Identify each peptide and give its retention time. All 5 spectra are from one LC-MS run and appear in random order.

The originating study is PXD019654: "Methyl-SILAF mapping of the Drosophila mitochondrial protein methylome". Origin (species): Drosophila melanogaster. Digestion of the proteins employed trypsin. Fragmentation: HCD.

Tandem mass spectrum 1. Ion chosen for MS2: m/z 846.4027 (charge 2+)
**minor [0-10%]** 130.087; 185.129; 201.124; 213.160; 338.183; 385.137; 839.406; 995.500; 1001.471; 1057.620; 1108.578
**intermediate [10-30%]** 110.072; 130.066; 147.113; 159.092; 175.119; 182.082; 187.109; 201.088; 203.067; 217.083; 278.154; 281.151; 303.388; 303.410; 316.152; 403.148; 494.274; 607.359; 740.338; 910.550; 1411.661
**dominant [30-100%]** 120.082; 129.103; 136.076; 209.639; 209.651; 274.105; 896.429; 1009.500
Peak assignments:
- 182.082: y1+
- 281.151: y2+
- 203.067: b2+
- 274.105: b3+
- 403.148: b4+
- 1009.500: b10+
- 1411.661: b13+
- 385.137: b4-H2O+
- 316.152: TDV internal
- 338.183: SHL internal
- 110.072: H immonium
- 136.076: Y immonium
- 159.092: W immonium
Leading candidate: SDAELGVSHLWTDVY
Reliability: 99%
Elution time: 128.9 minutes

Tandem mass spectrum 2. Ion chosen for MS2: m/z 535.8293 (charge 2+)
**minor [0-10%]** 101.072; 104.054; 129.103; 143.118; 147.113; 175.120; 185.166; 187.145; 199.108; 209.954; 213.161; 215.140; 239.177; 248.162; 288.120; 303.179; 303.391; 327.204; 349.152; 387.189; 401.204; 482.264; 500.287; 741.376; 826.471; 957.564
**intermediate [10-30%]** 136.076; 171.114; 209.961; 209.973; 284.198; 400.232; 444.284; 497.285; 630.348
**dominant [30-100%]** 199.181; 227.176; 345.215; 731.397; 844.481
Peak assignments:
- 147.113: y1+
- 248.162: y2+
- 345.215: y3+
- 444.284: y4+
- 630.348: y6+
- 731.397: y7+
- 844.481: y8+
- 957.564: y9+
- 227.176: b2+
- 129.103: y1-H2O+
- 327.204: y3-H2O+
- 826.471: y8-H2O+
- 199.181: a2+
- 171.114: PT-CO internal
- 187.145: LT-CO internal
- 199.108: PT internal
- 215.140: LT internal
- 288.120: TGE internal
- 387.189: TGEV internal
- 401.204: LTGE internal
Leading candidate: LLLTGEVPTK
Reliability: 99%
Elution time: 89.2 minutes

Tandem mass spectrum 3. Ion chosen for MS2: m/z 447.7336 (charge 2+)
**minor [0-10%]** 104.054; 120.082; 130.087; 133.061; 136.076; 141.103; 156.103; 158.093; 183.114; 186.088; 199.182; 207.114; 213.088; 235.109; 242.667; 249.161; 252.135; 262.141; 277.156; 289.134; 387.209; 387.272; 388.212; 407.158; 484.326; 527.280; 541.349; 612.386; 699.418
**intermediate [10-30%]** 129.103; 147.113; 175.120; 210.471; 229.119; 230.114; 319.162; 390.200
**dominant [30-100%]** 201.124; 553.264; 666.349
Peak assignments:
- 147.113: y1+
- 262.141: y2+
- 319.162: y3+
- 390.200: y4+
- 553.264: y5+
- 666.349: y6+
- 229.119: b2+
- 129.103: y1-H2O+
- 130.087: y1-NH3+
- 201.124: a2+
- 207.114: YA-CO internal
- 235.109: YA internal
- 249.161: IY-CO internal
- 277.156: IY internal
- 407.158: YAGD internal
- 136.076: Y immonium
Leading candidate: DIIYAGDK
Reliability: 99%
Elution time: 64.6 minutes

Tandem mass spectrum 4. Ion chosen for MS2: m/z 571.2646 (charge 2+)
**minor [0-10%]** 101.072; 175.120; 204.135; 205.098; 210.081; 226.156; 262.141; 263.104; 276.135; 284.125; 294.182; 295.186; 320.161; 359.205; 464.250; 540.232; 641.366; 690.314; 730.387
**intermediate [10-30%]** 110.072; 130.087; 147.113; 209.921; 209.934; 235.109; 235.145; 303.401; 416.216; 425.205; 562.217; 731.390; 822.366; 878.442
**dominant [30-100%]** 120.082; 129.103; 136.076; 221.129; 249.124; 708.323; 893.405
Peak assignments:
- 147.113: y1+
- 262.141: y2+
- 425.205: y3+
- 540.232: y4+
- 708.323: y6+
- 822.366: y7+
- 893.405: y8+
- 249.124: b2+
- 320.161: b3+
- 129.103: y1-H2O+
- 130.087: y1-NH3+
- 690.314: y6-H2O+
- 221.129: a2+
- 284.125: PAD internal
- 562.217: PADYD internal
- 120.082: F immonium
- 136.076: Y immonium
Leading candidate: TFANPADYDK
Reliability: 99%
Elution time: 72.6 minutes

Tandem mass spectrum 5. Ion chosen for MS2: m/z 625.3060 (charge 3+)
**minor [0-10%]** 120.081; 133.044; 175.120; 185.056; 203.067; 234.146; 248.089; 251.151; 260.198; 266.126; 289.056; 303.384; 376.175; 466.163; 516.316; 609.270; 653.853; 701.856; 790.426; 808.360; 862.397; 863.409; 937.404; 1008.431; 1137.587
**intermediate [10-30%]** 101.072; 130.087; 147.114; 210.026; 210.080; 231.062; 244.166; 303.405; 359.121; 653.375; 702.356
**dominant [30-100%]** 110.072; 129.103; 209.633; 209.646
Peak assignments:
- 147.114: y1+
- 260.198: y2+
- 516.316: y4+
- 653.375: y5+
- 1137.587: y9+
- 701.856: y11++
- 231.062: b2+
- 359.121: b3+
- 609.270: b5+
- 808.360: b7+
- 937.404: b8+
- 129.103: y1-H2O+
- 130.087: y1-NH3+
- 203.067: a2+
- 101.072: Q immonium
- 110.072: H immonium
- 120.081: F immonium
Leading candidate: N[Deamidated]DQIHQAEFHHQQIK
Reliability: 98%
Elution time: 58.8 minutes